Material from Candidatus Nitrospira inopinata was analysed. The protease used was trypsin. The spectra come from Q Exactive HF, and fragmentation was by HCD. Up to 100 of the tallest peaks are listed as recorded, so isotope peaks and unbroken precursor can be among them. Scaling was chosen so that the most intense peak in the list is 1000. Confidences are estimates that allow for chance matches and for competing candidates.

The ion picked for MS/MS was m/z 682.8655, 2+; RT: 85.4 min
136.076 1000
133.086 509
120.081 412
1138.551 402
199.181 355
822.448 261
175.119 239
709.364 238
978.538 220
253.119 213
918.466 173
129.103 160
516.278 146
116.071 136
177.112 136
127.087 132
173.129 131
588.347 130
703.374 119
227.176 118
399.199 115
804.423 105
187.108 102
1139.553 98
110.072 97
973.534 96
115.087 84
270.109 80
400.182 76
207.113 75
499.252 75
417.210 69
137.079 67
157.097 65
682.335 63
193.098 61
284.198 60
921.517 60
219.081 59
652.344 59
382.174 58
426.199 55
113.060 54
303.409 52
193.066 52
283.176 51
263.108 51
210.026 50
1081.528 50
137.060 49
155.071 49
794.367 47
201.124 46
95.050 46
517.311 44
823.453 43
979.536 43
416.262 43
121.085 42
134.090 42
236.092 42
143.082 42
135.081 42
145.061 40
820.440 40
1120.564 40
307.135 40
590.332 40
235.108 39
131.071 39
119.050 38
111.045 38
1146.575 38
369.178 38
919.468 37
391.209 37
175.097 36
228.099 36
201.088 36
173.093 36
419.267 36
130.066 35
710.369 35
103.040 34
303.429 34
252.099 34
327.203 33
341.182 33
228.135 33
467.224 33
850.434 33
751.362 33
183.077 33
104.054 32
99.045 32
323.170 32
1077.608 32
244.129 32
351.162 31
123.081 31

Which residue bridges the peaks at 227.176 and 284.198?
The spacing comes out at 57.022. That corresponds to glycine (G), residue mass 57.021.

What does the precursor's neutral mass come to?
1363.716 Da [(m/z − 1.00728) × 2].

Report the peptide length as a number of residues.
Length: 13 residues.

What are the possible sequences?
LIGYNTDATGALR (0.99)

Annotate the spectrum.
136.08: imm(Y) | 137.08: imm(Y) 13C | 175.12: y1 | 199.18: a2 | 227.18: b2 | 284.20: b3 | 416.26: y4 | 517.31: y5 | 588.35: y6 | 703.37: y7 | 804.42: y8 | 918.47: y9 | 919.47: y9 13C | 1081.53: y10 | 1138.55: y11 | 1139.55: y11 13C

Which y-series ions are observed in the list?
y1, y4, y5, y6, y7, y8, y9, y10 and y11.

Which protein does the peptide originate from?
Shikimate dehydrogenase (NADP(+)) (aroE, A0A0S4KSJ4), residues 100 to 112.

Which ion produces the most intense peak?
m/z 136.076 is assigned as imm(Y), that is, the immonium ion of tyrosine.